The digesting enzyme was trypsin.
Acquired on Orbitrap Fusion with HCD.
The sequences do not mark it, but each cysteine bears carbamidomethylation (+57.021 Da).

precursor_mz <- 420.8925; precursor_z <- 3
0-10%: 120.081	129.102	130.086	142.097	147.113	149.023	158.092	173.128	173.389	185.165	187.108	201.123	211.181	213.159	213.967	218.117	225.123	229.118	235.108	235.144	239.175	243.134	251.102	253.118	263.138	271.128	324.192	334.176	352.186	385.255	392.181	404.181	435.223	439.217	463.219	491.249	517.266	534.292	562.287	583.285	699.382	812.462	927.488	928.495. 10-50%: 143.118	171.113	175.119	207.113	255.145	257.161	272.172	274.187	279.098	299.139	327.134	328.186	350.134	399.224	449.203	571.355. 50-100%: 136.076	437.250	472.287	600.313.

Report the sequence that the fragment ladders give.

Precursor neutral mass is 1259.656 Da (m/z 420.8925, charge state 3+).

With water plus a proton (19.018) as the starting point, the y ladder from the C-terminus reads:
y1 175.119: +156.101 = R
y2 274.187: +99.068 = V
y3 437.250: +163.063 = Y
y4 600.313: +163.063 = Y
y5 699.382: +99.069 = V
y6 812.462: +113.080 = L/I
y7 927.488: +115.026 = D
Last y ion to whole peptide (MH+): 333.17 = an open gap

b-ion ladder, read starting at the N-terminus, from a single proton (1.007):
b2 171.113: +170.106 = a gap, perhaps A + V, or G + L/I
b3 334.176: +163.063 = Y
b4 449.203: +115.027 = D
b5 562.287: +113.084 = L/I

Partial sequence: [170.106]YDLVYYVR. Any L could be I.

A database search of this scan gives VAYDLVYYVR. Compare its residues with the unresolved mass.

VA accounts for the 170.106 gap (calc. 170.106).
Total: 1259.655 Da calculated, 1259.656 Da from the precursor.

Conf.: almost certain
What each peak is: [(136.076, "imm. Y"), (143.118, "a2"), (158.092, "y1-NH3"), (171.113, "b2"), (175.119, "y1"), (185.165, "LV-CO internal"), (201.123, "DL-CO internal"), (207.113, "AY-CO internal"), (213.159, "LV internal"), (229.118, "DL internal"), (235.108, "AY internal"), (235.144, "VY-CO internal"), (251.102, "YD-CO internal"), (257.161, "y2-NH3"), (263.138, "VY internal"), (274.187, "y2"), (279.098, "YD internal"), (299.139, "YY-CO internal"), (327.134, "YY internal"), (328.186, "DLV internal"), (334.176, "b3"), (350.134, "AYD internal"), (392.181, "YDL internal"), (437.250, "y3"), (449.203, "b4"), (463.219, "AYDL internal"), (491.249, "YDLV internal"), (534.292, "a5"), (562.287, "b5"), (583.285, "y4-NH3"), (600.313, "y4"), (699.382, "y5"), (812.462, "y6"), (927.488, "y7"), (928.495, "y7 isotope")]